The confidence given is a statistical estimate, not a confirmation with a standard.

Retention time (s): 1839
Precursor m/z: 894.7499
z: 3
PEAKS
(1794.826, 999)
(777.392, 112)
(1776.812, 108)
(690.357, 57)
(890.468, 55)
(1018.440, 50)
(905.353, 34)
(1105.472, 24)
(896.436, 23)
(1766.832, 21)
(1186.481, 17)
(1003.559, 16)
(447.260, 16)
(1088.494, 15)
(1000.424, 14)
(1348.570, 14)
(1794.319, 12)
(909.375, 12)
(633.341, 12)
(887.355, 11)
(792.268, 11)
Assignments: 909.38 -> y8 | 1186.48 -> y10
Potential peptides:
1) VYGSGTTPLYLSSAVNYDTNANSC(cam)K - about even
Precursor neutral mass: 2681.228 Da

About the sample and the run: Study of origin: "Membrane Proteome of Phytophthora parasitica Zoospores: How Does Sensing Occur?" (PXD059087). The sample derives from Phytophthora nicotianae. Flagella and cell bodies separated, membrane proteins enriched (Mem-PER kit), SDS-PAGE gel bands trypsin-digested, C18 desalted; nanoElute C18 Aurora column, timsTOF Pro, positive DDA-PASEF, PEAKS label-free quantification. Sample details: material: zoospore flagella membrane fraction; time: zoospore stage; medium: V8 liquid medium, then 2% water agar for 7 days, zoospores released in water; extract: membrane-enriched (Mem-PER), SDS-PAGE gel band in-gel tryptic digest. The proteins had been digested by trypsin. Mass spectrometer: timsTOF Pro.